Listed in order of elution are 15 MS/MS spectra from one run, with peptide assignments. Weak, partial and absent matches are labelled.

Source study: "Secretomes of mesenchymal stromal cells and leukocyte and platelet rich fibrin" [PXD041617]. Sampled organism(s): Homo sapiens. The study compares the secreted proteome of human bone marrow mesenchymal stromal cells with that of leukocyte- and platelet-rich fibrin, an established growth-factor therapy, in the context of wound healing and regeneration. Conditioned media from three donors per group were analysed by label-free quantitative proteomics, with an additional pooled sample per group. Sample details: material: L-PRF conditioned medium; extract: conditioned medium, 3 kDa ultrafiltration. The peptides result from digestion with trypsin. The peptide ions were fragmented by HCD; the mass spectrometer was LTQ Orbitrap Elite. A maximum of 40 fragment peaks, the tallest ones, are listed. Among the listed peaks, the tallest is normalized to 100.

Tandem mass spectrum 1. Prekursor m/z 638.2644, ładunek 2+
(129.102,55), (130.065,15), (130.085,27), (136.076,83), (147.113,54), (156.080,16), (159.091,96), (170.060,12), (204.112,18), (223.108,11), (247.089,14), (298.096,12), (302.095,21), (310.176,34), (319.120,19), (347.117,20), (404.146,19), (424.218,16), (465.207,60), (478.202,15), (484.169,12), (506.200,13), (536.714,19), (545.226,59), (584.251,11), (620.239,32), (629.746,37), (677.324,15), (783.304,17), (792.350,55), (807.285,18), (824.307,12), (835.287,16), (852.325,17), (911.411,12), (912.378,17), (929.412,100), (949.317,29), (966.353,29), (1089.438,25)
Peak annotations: y1-H2O (129.102), y1-NH3 (130.085), imm. Y (136.076), y1 (147.113), imm. W (159.091), internal C[+57.0215]H (298.096), y2 (310.176), a2 (319.120), b2 (347.117), y3 (424.218), y8++ (465.207), y9-NH3++ (536.714), y9++ (545.226), p-NH3++ (629.746), y6 (677.324), y7 (792.350), b7-NH3 (835.287), y8-H2O (911.411), y8-NH3 (912.378), y8 (929.412), b8-NH3 (949.317), b8 (966.353), y9 (1089.438)
Interpretation: WC[+57.0215]HDN[-17.0265]GVNYK
Assignment confidence: moderate, 70%
Not ruled out: another sequence or form (very low, 30%)

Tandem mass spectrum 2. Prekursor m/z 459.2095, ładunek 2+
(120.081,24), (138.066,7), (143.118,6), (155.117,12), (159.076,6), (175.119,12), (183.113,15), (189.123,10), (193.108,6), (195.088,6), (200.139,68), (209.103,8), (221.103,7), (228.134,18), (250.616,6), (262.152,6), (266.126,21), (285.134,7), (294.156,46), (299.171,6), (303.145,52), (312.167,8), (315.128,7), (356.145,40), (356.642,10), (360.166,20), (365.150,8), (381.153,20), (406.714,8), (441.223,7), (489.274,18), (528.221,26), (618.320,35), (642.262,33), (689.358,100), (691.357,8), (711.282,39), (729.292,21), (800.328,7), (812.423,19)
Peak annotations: imm. F (120.081), y2 (189.123), b2 (266.126), b6-H2O++ (356.145), b6-NH3++ (356.642), b6++ (365.150), b3 (381.153), b4 (528.221), b5 (642.262), b6-H2O (711.282), b6 (729.292), b7 (800.328)
Interpretation: HQDFNSAV
Assignment confidence: very high, 99%

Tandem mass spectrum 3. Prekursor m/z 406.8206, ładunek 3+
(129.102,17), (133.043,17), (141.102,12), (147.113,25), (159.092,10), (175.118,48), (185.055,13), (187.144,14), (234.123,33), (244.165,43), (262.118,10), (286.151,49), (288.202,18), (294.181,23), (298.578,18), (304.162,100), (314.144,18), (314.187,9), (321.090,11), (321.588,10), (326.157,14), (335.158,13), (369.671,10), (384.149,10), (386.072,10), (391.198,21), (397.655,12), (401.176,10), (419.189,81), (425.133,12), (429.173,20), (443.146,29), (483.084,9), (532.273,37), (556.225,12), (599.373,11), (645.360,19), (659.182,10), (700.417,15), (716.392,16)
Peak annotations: imm. C(cam) (133.043), y1 (175.118), y2-H2O (286.151), y2 (304.162), a3 (386.072), y3-H2O (401.176), y3 (419.189), y4 (532.273), y5 (645.360)
Interpretation: DNC[+57.0215]C[+57.0215]ILDER with an aluminium ion in place of three protons (+23.958 Da); the site is not settled
Assignment confidence: high, 90%

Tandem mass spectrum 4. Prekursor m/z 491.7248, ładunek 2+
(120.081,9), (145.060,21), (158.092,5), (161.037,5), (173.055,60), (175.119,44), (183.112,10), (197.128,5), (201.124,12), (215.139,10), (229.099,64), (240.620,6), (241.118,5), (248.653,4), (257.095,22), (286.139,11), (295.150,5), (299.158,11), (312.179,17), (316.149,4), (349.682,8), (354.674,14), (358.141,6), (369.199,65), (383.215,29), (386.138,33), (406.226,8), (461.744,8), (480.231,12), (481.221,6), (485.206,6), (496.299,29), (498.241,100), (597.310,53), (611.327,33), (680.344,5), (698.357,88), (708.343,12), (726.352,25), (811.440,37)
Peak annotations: y1-NH3 (158.092), y1 (175.119), a2 (229.099), y4-H2O++ (240.620), b2 (257.095), internal VEG (286.139), y2-NH3 (295.150), y5++ (299.158), y2 (312.179), y6-H2O++ (354.674), a3 (358.141), y3 (369.199), b3 (386.138), y4-H2O (480.231), b4 (485.206), y4 (498.241), y5 (597.310), y6-H2O (708.343), y6 (726.352)
Interpretation: C[+39.9949]LEVEGHR
Assignment confidence: moderate, 75%
Not ruled out: another sequence or form (very low, 25%)

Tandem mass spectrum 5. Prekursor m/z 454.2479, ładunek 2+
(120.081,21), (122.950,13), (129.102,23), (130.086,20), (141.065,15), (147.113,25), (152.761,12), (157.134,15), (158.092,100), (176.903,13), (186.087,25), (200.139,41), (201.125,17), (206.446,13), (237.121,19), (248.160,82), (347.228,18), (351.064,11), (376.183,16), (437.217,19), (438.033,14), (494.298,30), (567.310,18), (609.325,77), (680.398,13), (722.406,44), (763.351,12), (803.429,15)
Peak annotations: imm. F (120.081), y1-H2O (129.102), y1-NH3 (130.086), y1 (147.113), a2 (158.092), b2 (186.087), internal VT (201.125), y2 (248.160), y3 (347.228), y4 (494.298), y5 (609.325), y6 (722.406)
Interpretation: NALDFVTK
Assignment confidence: very high, 99%

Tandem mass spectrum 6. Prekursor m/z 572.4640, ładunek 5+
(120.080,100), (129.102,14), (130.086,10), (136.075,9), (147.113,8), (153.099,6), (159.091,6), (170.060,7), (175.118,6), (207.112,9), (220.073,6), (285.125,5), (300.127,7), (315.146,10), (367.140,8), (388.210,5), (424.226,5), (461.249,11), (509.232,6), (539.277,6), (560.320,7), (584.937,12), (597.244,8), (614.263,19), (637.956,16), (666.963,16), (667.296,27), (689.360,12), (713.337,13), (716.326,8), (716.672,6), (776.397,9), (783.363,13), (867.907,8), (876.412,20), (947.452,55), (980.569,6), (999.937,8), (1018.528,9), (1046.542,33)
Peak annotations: imm. F (120.080), y1-H2O (129.102), y1-NH3 (130.086), imm. Y (136.075), y1 (147.113), imm. W (159.091), internal QGN (300.127), b2 (315.146), y4 (539.277), b5-NH3 (597.244), b5 (614.263), y15+++ (637.956), y16+++ (666.963), y16+++ isotope (667.296), b6 (713.337), y5-NH3 (716.326), y12++ (783.363), y14-NH3++ (867.907), y14++ (876.412), b8 (947.452), y16++ (999.937)
Interpretation: WQQGNVFSC[+57.0215]SVMHEALHNH[+57.0215]YTQK
Assignment confidence: very low, 10%
Not ruled out: WQQGNVFSC[+57.0215]SVMHEALH[+57.0215]NHYTQK (very low, 10%); WQQGNVFSC[+57.0215]SVMH[+57.0215]EALHNHYTQK (very low, 10%); another sequence or form (moderate, 70%)

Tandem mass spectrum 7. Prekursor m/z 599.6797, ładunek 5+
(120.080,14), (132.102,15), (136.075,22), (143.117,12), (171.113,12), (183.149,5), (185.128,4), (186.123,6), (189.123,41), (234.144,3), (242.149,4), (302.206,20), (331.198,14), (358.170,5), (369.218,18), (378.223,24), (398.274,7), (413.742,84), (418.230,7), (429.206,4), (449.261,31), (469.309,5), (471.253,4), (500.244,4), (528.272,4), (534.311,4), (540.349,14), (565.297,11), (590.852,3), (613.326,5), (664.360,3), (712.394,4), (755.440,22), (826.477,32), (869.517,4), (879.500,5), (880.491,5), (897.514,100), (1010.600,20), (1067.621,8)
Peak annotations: imm. F (120.080), imm. Y (136.075), y2 (234.144), y3 (331.198), y4 (418.230), y5 (565.297), y6 (664.360)
Interpretation: YGYQWVSEEHEEAHHTAYLVFSPSK
Assignment confidence: low, 60%
Not ruled out: another sequence or form (low, 40%)

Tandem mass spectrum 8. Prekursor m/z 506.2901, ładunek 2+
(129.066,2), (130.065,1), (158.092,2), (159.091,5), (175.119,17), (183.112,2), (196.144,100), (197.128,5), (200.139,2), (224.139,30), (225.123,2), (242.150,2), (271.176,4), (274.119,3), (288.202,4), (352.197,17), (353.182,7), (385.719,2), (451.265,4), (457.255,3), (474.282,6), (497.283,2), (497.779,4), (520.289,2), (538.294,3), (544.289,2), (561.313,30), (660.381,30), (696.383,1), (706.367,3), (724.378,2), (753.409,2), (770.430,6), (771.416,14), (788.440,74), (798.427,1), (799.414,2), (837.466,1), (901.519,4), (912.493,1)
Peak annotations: no ion series assigned
Interpretation: unassigned

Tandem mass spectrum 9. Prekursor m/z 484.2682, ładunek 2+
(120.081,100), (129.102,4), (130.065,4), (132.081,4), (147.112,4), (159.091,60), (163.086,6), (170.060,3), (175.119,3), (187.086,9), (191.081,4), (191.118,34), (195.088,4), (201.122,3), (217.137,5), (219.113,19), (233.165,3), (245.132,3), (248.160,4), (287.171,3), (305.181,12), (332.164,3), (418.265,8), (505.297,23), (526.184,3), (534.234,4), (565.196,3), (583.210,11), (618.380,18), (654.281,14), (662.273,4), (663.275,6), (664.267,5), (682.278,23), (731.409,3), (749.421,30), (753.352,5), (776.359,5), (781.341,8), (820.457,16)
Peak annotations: imm. F (120.081), y1-H2O (129.102), y1 (147.112), a2 (191.118), y4-NH3++ (201.122), internal ML-CO (217.137), b2 (219.113), internal ML (245.132), y2 (248.160), y3-H2O (287.171), y3 (305.181), internal MLS (332.164), y4 (418.265), y5 (505.297), y6 (618.380), y7-H2O (731.409), y7 (749.421), y8 (820.457)
Interpretation: FAMLSLGTK
Assignment confidence: very high, 99%

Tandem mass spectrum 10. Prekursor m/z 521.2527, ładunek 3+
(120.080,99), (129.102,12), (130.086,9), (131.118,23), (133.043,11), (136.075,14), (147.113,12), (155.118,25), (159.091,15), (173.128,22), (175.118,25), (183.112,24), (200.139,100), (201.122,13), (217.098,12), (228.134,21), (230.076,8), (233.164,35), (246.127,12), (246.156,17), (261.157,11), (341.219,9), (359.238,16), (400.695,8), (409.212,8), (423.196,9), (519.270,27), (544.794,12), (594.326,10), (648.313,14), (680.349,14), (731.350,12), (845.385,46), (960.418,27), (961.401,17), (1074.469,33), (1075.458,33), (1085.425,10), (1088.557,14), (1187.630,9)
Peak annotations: imm. F (120.080), imm. C(cam) (133.043), y1 (175.118), a2 (200.139), b2 (228.134), internal ND (230.076), internal LF-CO (233.164), y2 (246.156), internal LF (261.157), b3 (341.219), y3 (359.238), y7++ (423.196), y4 (519.270), y5 (648.313), y6 (731.350), y7 (845.385), y8 (960.418), y9 (1074.469)
Interpretation: NLLFNDNT[-18.0106]EC[+57.0215]LAR
Assignment confidence: high, 90%

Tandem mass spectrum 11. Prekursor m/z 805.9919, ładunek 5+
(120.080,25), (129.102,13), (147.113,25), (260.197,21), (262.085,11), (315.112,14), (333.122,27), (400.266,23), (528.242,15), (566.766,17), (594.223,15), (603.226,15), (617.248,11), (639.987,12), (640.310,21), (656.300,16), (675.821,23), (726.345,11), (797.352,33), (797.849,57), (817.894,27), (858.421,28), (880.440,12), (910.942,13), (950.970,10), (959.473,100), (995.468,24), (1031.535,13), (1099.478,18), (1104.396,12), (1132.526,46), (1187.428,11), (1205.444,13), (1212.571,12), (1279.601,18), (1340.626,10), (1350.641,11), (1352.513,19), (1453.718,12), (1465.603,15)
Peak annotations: imm. F (120.080), internal PGTSGQ (528.242), y16+++ (639.987), y13++ (817.894), y23+++ (858.421), y15++ (910.942), y16-NH3++ (950.970), y16++ (959.473), b11 (1099.478), b12 (1212.571), b13 (1340.626), b14 (1453.718)
Interpretation: VTHPGYDTGNGIQLPGTSGQQPSVGQQMIFEEHGFRR
Assignment confidence: low, 60%
Not ruled out: another sequence or form (low, 40%)

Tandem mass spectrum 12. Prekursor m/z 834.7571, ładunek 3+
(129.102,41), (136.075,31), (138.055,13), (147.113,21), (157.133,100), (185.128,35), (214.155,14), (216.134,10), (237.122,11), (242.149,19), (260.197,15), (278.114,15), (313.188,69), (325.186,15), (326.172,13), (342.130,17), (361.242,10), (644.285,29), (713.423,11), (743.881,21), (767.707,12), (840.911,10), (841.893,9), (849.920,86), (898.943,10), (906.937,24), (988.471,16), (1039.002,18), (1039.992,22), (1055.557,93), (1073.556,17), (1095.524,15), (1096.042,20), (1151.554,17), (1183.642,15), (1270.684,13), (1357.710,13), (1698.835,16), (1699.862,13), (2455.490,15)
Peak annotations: y1-H2O (129.102), imm. Y (136.075), y1 (147.113), a2 (157.133), b2 (185.128), internal IQ-CO (214.155), internal SK (216.134), internal IQ (242.149), y2 (260.197), internal YN (278.114), b3 (313.188), internal PDE (342.130), y3 (361.242), internal PDESSK (644.285), y7 (713.423), y14++ (743.881), y16-H2O++ (840.911), y16++ (849.920), y17++ (906.937), y18++ (988.471), y19++ (1039.002), y10 (1055.557), y20++ (1095.524), y11 (1183.642), y12 (1270.684), y13 (1357.710), y16 (1698.835)
Interpretation: AIQLTYNPDESSKPNMID[-18.0106]AATLK
Assignment confidence: moderate, 80%
Not ruled out: AIQLTYNPDESSKPNMIDAAT[-18.0106]LK (very low, 5%); another sequence or form (very low, 15%)

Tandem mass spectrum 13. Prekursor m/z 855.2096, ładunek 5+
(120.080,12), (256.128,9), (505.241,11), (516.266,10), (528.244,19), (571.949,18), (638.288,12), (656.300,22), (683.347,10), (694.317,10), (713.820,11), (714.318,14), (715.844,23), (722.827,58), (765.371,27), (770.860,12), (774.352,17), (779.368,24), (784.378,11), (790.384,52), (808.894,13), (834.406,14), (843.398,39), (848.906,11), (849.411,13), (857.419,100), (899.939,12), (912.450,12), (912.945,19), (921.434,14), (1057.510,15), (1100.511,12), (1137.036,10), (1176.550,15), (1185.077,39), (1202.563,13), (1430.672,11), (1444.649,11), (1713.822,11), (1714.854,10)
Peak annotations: no ion series assigned
Interpretation: no reliable match

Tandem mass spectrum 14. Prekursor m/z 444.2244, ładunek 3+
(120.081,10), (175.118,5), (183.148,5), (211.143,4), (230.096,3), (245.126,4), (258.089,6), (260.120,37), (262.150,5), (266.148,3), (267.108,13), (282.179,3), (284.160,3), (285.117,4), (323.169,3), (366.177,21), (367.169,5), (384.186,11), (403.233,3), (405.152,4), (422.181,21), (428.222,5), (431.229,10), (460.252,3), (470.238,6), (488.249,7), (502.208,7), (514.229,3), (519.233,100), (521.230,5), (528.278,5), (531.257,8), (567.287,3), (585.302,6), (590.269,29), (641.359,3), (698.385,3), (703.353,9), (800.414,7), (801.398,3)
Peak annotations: imm. F (120.081), y1 (175.118), internal PL-CO (183.148), internal PL (211.143), internal PC[+57.0215]-CO (230.096), y2-NH3 (245.126), internal PC[+57.0215] (258.089), y4++ (260.120), y2 (262.150), internal PSV-H2O (266.148), b3-H2O (267.108), internal PLA (282.179), internal PSV (284.160), b3 (285.117), b4-H2O (366.177), b4 (384.186), y3-NH3 (405.152), y3 (422.181), internal PSVF (431.229), y4-NH3 (502.208), y4 (519.233), internal PSVFP (528.278), b5 (531.257), y10++ (567.287), y5 (590.269), y6 (703.353), y7 (800.414)
Interpretation: [+43.0058]-GPSVFPLAPC[+57.0215]SR
Assignment confidence: high, 90%

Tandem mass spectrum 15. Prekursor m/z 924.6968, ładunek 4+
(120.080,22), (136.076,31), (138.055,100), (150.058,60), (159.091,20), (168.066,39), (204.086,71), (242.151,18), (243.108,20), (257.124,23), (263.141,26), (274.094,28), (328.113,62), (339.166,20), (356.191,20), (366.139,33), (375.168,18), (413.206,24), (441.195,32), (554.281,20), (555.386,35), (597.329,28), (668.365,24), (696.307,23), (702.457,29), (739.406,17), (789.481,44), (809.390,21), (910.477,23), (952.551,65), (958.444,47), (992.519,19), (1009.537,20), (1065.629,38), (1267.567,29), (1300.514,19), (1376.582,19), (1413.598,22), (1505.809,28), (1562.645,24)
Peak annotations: imm. F (120.080), y1 (150.058), b2 (243.108), internal GQA (257.124), y2 (263.141), b3-NH3 (339.166), b3 (356.191), b5 (597.329), b6 (668.365), internal PHFQDA (696.307), b7 (739.406), b9 (910.477), y8 (958.444), b10-NH3 (992.519), b10 (1009.537), y12 (1376.582), y14 (1562.645)
Interpretation: QNLLQAAGNVGQASGELLQQIGESDTDPHFQDALM
Assignment confidence: high, 90%